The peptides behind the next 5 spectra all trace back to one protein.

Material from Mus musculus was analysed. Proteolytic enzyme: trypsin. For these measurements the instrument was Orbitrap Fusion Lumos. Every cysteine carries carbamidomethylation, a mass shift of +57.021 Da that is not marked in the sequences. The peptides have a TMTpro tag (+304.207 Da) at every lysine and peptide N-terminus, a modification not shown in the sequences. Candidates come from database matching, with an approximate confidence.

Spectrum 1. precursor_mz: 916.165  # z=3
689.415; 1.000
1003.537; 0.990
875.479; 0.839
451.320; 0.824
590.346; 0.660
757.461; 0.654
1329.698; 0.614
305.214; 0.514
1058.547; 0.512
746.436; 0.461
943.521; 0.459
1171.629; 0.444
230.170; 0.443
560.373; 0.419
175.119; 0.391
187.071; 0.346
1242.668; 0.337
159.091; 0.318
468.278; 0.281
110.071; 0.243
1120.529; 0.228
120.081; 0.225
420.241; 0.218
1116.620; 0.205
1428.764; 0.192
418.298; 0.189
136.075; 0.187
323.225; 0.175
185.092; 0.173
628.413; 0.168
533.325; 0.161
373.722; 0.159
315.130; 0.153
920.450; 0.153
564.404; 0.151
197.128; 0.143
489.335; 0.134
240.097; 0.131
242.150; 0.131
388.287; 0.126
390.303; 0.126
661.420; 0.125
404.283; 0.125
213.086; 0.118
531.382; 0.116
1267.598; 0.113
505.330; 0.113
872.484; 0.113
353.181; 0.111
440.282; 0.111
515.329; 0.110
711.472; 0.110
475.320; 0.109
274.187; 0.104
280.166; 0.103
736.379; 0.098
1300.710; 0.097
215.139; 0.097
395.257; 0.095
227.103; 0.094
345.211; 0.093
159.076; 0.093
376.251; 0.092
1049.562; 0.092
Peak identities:
- 159.076: internal-SA
- 175.119: y(1)
- 187.071: internal-GE
- 197.128: internal-IT-H2O
- 215.139: internal-IT
- 242.150: internal-QI
- 274.187: y(2)
- 305.214: cleaved tag
- 315.130: internal-GEQ
- 420.241: b(1)
- 505.330: a(2)
- 515.329: y(4)
- 533.325: b(2)
- 590.346: b(3)
- 628.413: y(5)
- 661.420: a(4)
- 689.415: b(4)
- 746.436: b(5)
- 757.461: y(6)
- 872.484: y(7)
- 875.479: b(6)
- 943.521: y(8)
- 1003.537: b(7)
- 1058.547: y(9)
- 1116.620: b(8)
- 1171.629: y(10)
- 1242.668: y(11)
- 1300.710: b(10)-H2O
- 1329.698: y(12)
- 1428.764: y(13)
Matches:
  DLGVGEQITTVSAIDADELQLVR, probability 99%

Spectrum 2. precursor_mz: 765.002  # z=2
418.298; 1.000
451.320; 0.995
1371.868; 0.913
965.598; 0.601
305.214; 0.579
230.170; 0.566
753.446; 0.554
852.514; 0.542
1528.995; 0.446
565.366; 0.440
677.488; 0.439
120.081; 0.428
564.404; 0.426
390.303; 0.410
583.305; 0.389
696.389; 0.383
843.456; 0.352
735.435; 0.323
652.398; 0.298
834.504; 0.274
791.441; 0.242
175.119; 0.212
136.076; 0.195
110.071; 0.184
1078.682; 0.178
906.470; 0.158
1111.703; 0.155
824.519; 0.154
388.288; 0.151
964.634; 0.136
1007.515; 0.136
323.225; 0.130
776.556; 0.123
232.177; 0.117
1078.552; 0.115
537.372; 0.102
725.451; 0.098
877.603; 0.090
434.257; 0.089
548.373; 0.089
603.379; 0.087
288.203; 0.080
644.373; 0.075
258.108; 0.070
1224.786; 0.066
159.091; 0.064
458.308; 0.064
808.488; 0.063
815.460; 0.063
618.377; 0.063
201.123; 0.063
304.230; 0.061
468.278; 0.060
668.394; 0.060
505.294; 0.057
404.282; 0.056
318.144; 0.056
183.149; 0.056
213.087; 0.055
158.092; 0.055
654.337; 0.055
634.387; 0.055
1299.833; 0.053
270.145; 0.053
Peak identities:
- 120.081: immonium F
- 201.123: internal-TV
- 305.214: cleaved tag
- 390.303: a(1)
- 418.298: b(1)
- 451.320: y(1)
- 537.372: a(2)
- 564.404: y(2)
- 565.366: b(2)
- 634.387: b(3)-H2O
- 652.398: b(3)
- 677.488: y(3)
- 725.451: a(4)
- 735.435: b(4)-H2O
- 753.446: b(4)
- 776.556: y(4)
- 824.519: a(5)
- 834.504: b(5)-H2O
- 852.514: b(5)
- 877.603: y(5)
- 964.634: y(6)
- 965.598: b(6)
- 1078.682: b(7)
- 1111.703: y(7)
- 1528.995: precursor
Matches:
  LFSTVLLK, probability 99%

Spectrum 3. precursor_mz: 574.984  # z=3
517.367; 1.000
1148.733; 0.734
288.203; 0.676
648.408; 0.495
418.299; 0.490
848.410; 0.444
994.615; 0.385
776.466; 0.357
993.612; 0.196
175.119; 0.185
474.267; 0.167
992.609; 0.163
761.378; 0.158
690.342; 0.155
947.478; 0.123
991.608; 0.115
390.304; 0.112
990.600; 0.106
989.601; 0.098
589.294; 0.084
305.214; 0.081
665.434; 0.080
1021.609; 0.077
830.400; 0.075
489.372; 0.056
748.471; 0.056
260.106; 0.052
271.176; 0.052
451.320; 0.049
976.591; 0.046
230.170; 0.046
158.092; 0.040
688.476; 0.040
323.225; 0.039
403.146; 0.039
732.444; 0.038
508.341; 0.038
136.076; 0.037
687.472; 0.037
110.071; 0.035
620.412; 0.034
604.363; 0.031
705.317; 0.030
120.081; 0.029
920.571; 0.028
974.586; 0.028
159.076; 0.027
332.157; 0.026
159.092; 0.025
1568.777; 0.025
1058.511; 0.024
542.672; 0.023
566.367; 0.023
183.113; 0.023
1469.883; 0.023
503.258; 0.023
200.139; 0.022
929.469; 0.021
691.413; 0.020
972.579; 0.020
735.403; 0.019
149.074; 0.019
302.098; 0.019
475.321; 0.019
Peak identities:
- 158.092: y(1)-NH3
- 159.076: internal-SA
- 175.119: y(1)
- 260.106: internal-MQ
- 271.176: y(2)-NH3
- 288.203: y(2)
- 302.098: internal-DAD
- 305.214: cleaved tag
- 390.304: a(1)
- 403.146: internal-TDAD
- 418.299: b(1)
- 474.267: y(4)
- 489.372: a(2)
- 517.367: b(2)
- 589.294: y(5)
- 620.412: a(3)
- 648.408: b(3)
- 690.342: y(6)
- 748.471: a(4)
- 761.378: y(7)
- 776.466: b(4)
- 830.400: y(8)-H2O
- 848.410: y(8)
- 929.469: y(9)-H2O
- 947.478: y(9)
- 1058.511: y(10)-NH3
Matches:
  LVMQVSATDADIR, probability 99%

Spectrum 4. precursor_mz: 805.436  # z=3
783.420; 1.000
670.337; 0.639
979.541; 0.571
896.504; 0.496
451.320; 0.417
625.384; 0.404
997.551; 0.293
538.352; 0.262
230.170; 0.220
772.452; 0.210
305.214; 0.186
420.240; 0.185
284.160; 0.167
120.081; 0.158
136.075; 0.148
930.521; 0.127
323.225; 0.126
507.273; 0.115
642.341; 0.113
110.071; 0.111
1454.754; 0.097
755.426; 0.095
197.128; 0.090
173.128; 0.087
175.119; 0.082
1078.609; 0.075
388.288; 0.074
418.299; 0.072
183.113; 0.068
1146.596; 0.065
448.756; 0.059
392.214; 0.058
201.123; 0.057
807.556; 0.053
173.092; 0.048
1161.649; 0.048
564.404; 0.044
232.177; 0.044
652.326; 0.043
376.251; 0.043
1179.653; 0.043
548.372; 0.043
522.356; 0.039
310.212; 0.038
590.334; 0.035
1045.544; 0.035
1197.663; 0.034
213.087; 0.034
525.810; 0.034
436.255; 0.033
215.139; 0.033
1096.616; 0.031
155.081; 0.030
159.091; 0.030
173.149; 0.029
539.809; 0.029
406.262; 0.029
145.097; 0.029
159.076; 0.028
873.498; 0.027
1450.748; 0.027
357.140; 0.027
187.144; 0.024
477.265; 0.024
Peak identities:
- 120.081: immonium F
- 136.075: immonium Y
- 145.097: internal-TA-CO
- 155.081: internal-TA-H2O
- 159.076: internal-GT
- 173.092: internal-TA
- 173.128: internal-TV-CO
- 183.113: internal-TV-H2O
- 187.144: internal-LT-CO
- 197.128: internal-LT-H2O
- 201.123: internal-TV
- 215.139: internal-LT
- 305.214: cleaved tag
- 420.240: b(1)
- 451.320: y(1)
- 507.273: b(2)
- 538.352: y(2)
- 625.384: y(3)
- 642.341: a(3)
- 652.326: b(3)-H2O
- 670.337: b(3)
- 755.426: y(4)-NH3
- 772.452: y(4)
- 783.420: b(4)
- 873.498: y(5)
- 896.504: b(5)
- 930.521: y(6)
- 979.541: b(6)-H2O
- 997.551: b(6)
- 1045.544: y(7)
- 1078.609: b(7)-H2O
- 1096.616: b(7)
- 1146.596: y(8)
- 1179.653: b(8)-H2O
- 1197.663: b(8)
Matches:
  DSYLLTVTATDGTFSSK, probability 99%

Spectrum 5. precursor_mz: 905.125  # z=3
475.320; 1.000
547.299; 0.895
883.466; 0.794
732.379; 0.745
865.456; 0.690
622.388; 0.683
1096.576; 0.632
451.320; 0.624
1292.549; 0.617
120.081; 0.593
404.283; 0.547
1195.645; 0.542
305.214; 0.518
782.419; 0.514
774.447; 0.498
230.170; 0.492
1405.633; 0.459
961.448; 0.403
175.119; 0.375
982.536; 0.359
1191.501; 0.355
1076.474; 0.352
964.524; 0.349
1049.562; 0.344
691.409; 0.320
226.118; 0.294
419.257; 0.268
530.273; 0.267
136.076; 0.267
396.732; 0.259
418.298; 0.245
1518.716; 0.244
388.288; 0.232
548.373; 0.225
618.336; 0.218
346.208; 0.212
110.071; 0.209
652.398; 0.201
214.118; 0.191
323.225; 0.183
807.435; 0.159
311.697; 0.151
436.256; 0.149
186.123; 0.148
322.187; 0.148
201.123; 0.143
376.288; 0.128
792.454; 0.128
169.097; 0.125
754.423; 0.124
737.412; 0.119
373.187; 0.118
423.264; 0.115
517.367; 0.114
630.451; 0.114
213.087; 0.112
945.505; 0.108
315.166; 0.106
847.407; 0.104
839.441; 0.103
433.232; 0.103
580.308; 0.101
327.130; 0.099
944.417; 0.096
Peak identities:
- 120.081: immonium F
- 169.097: internal-AP
- 175.119: y(1)
- 186.123: internal-VN-CO
- 201.123: internal-TV
- 214.118: internal-VN
- 226.118: internal-PQ
- 305.214: cleaved tag
- 315.166: internal-TVN
- 322.187: y(2)
- 373.187: internal-PQF
- 376.288: a(1)
- 404.283: b(1)
- 475.320: b(2)
- 530.273: y(4)-NH3
- 547.299: y(4)
- 618.336: y(5)
- 622.388: b(3)
- 732.379: y(6)
- 754.423: a(4)
- 782.419: b(4)
- 847.407: y(7)
- 865.456: b(5)-H2O
- 883.466: b(5)
- 944.417: y(8)-NH3
- 961.448: y(8)
- 964.524: b(6)-H2O
- 982.536: b(6)
- 1076.474: y(9)
- 1096.576: b(7)
- 1191.501: y(10)
- 1195.645: b(8)
- 1292.549: y(11)
- 1405.633: y(12)
- 1518.716: y(13)
Matches:
  VAFCTVNVILTDDNDNAPQFR, probability 99%

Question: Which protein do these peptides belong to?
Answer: FAT atypical cadherin 1 (Fat1, A0A1L1SQU7).